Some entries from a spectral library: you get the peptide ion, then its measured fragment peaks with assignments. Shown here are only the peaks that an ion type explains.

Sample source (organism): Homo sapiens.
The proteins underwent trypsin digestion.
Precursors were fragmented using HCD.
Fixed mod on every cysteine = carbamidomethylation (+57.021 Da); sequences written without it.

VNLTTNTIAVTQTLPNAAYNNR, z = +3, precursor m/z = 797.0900
175.120	4	y1
197.094	5	b2-NH3
212.104	21	internal PN
214.120	27	b2
230.115	10	internal TQ
283.142	7	internal PNA
327.205	7	b3
403.207	9	y3
460.226	13	y8^2
566.273	19	y4
637.308	15	y5
708.348	16	y6
822.392	14	y7
902.419	8	y8-NH3
911.496	5	b9-NH3
919.445	100	y8
1032.533	6	y9
1133.576	5	y10
Match probability: 99%

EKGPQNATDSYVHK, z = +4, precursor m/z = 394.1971
110.072	100	immonium H
129.102	75	y1-H2O
130.086	24	y1-NH3
136.076	91	immonium Y
147.113	38	y1
183.610	27	y3-NH3^2
240.134	41	b2-H2O
266.161	44	y2-H2O
284.171	72	y2
297.155	92	b3-H2O
374.684	26	y6^2
383.240	39	y3
411.235	71	internal KGPQ
425.208	34	y7^2
546.304	33	y4
633.336	65	y5
748.363	64	y6
849.408	34	y7
Match probability: 99%

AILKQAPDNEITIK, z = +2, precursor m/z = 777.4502
129.102	100	y1-H2O
130.086	7	y1-NH3
147.113	19	y1
157.134	18	a2
185.128	40	b2
242.186	56	y2-H2O
260.197	7	y2
298.212	16	b3
361.244	26	y3
426.309	6	b4
441.283	7	internal LKQA
474.329	11	y4
536.359	12	b5-H2O
540.788	16	b10^2
554.367	39	b5
625.400	34	b6
628.846	38	y11^2
685.384	34	y12^2
717.412	13	y6
768.938	14	parent-NH3^2
929.494	96	y8
1000.534	80	y9
1080.579	7	b10
1110.579	12	y10-H2O
1111.566	42	y10-NH3
1128.590	54	y10
1256.694	23	y11
Match probability: 99%

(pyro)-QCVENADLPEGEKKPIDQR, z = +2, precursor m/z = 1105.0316
175.119	8	y1
186.087	5	internal NA
229.119	10	internal VE
272.070	20	b2
286.151	5	y2-NH3
301.114	5	internal NAD
303.177	100	y2
343.143	11	a3
343.162	5	internal VEN
371.138	37	b3
413.165	5	internal PEGE
418.203	5	y3
430.157	9	internal ENAD
500.180	17	b4
541.261	10	internal PEGEK
614.224	10	b5
628.340	56	y5
648.847	17	y11^2
669.355	15	internal PEGEKK
685.259	31	b6
705.389	16	y12^2
756.435	20	y6
783.259	5	b7-NH3
800.285	8	b7
884.531	13	y7
1070.595	13	y9
1096.521	9	parent-NH3^2
1199.638	7	y10
1296.689	68	y11
1409.776	11	y12
1524.801	10	y13
1581.715	7	b14
1906.887	8	b17
Match probability: 99%

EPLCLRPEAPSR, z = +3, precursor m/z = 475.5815
133.043	25	immonium C(cam)
175.119	36	y1
209.092	44	b2-H2O
359.204	15	y3
406.723	39	y7^2
430.238	30	y4
463.265	59	y8^2
543.280	100	y9^2
599.822	61	y10^2
656.335	48	y6
Match probability: 99%